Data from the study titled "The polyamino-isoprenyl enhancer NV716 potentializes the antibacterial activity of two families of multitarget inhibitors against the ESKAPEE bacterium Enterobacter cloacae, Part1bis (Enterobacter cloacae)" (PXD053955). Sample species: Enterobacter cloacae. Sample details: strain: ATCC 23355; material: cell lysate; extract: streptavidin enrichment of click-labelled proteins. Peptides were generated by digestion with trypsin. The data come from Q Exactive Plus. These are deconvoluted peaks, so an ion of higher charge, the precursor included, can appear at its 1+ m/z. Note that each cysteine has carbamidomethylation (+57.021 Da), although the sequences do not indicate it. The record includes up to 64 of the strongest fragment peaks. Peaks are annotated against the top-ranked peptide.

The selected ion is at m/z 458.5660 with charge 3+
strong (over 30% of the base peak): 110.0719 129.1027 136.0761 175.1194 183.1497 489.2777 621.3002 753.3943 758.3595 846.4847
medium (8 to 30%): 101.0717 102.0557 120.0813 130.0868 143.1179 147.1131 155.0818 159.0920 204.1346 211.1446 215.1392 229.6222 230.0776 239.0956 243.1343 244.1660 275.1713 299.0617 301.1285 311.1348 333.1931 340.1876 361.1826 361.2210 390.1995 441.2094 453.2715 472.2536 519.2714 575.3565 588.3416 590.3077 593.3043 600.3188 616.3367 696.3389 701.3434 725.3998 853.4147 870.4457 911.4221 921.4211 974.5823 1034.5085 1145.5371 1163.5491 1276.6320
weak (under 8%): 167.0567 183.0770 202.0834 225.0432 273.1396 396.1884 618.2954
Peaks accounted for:
175.1194,y1 +R
361.1826,y3 +AD
229.6222,y4++ +P
621.3002,y5 +Y
758.3595,y6 +H
921.4211,y7 +Y
1034.5085,y8 +L
1163.5491,y9 +E
1276.6320,y10 +L
211.1446,b2 +PL
340.1876,b3 +E
453.2715,b4 +L
616.3367,b5 +Y
753.3943,b6 +H
441.2094,y4-NH3
1145.5371,y9-H2O
183.1497,a2
588.3416,a5
725.3998,a6
215.1392,internal LE-CO
243.1343,internal LE
301.1285,internal YH
102.0557,imm. E
110.0719,imm. H
136.0761,imm. Y
Ranking:
* PLELYHYPADR	0.99
Modifications: none
Calculated monoisotopic mass: 1372.6776 Da
Error: -1.0 ppm
Intensity explained: 53%
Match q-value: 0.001
Residues whose order the peaks leave open: A9-D10